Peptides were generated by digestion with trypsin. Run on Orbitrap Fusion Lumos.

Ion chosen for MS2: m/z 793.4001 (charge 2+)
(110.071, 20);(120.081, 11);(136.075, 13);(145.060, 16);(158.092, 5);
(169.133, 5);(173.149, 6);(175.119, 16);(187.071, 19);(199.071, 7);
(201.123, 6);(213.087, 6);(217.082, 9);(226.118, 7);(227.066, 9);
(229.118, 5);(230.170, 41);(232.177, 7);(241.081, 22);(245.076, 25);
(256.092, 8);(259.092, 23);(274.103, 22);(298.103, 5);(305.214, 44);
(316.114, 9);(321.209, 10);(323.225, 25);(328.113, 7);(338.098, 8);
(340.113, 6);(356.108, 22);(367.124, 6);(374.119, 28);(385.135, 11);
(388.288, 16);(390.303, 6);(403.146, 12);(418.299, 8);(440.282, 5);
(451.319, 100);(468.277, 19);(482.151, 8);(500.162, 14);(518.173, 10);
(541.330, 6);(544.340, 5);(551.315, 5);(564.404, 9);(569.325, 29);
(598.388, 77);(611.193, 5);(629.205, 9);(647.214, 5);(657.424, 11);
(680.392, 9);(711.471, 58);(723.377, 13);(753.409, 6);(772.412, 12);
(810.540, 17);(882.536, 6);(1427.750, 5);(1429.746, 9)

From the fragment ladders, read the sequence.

The precursor appears at m/z 793.4001 with charge 2+; its neutral mass is 1584.786 Da.

We read the y series from the C-terminus, starting from water plus a proton (19.018):
y1 451.319: +432.301 = K(+304.21)
y2 598.388: +147.069 = F
y3 711.471: +113.083 = L/I
y4 810.540: +99.069 = V
Gap between the last y ion and the whole peptide (MH+): 775.25 = residues left unassigned

b series, N-terminal end first, starting from the mass of a proton (1.007):
b2 145.060: +144.053 = a gap that may be G + S (this step gives no order)
b3 274.103: +129.043 = E
b4 403.146: +129.043 = E
b5 518.173: +115.027 = D
b6 647.214: +129.041 = E

Across the two ladders, b 647.214 to the complement of y 810.540: 129.05 = E

The steps fix {144.053}EEDEEVLFK(+304.21), where a mass stands for residues that they leave open. Each L may be isoleucine.

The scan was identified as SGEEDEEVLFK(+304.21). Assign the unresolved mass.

144.053 = SG (calculated 144.053)
Total: 1584.784 Da calculated, 1584.786 Da from the precursor.

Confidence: 0.99
Labelled peaks: 451.32 is y1, 598.39 is y2, 711.47 is y3, 810.54 is y4, 145.06 is b2, 274.10 is b3, 403.15 is b4, 518.17 is b5, 647.21 is b6, 256.09 is b3-H2O, 385.14 is b4-H2O, 500.16 is b5-H2O, 629.21 is b6-H2O, 298.10 is GEE-H2O internal, 316.11 is GEE internal, 356.11 is EED-H2O internal, 374.12 is EED internal, 120.08 is imm(F), 305.21 is intact tag